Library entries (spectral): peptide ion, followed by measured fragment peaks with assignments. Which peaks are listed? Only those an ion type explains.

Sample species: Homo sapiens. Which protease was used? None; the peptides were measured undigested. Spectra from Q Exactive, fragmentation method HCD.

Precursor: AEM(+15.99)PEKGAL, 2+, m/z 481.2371
70.0659 25 P immonium
84.0450 10 E-H2O immonium
84.0814 23 K-NH3 immonium
86.0970 91 L/I immonium
102.0554 19 E immonium
132.1020 46 y1
173.0921 62 a2
201.0870 64 b2
203.1388 5 y2
284.1255 5 b3-CH4SO
307.6791 4 y6++
330.1101 8 b3-H2O
348.1219 15 b3
349.1987 19 y7-CH4SO++
355.1985 13 int(PEK)
372.6865 5 y7-NH3++
381.1968 33 y7++
388.2556 19 y4
412.2198 4 int(PEKG)
449.2376 24 precursor-CH4SO++
483.2557 15 int(PEKGA)
517.2995 4 y5
596.3395 4 y6-H2O
614.3514 100 y6
697.3903 7 y7-CH4SO
743.3810 4 y7-H2O
761.3851 20 y7
830.3644 9 b8
Est. probability: 99%

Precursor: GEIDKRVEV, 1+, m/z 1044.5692
84.0816 3 K-NH3 immonium
86.0970 3 L/I immonium
502.3007 5 y4
630.3929 100 y5
699.3823 5 b6
781.4322 1 b7-NH3
798.4433 2 b7
858.5075 12 y7
927.4806 7 b8
1026.5728 6 precursor-H2O
1027.5437 8 precursor-NH3
Est. probability: 99%

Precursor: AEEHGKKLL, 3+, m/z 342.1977
84.0449 17 E-H2O immonium
84.0814 53 K-NH3 immonium
86.0970 100 L/I immonium
102.0553 27 E immonium
110.0715 22 H immonium
132.1019 24 y1
173.0921 45 a2
201.0871 19 b2
245.1864 7 y2
348.2318 30 y6++
373.2799 4 y3
378.1404 7 int(EEH-H2O)
396.1508 4 int(EEH)
403.7493 29 y7-H2O++
412.7535 23 y7++
427.3021 5 int(GKKL)
468.2690 51 y8-H2O++
477.2747 47 y8++
558.3986 15 y5
695.4510 2 y6
Est. probability: 99%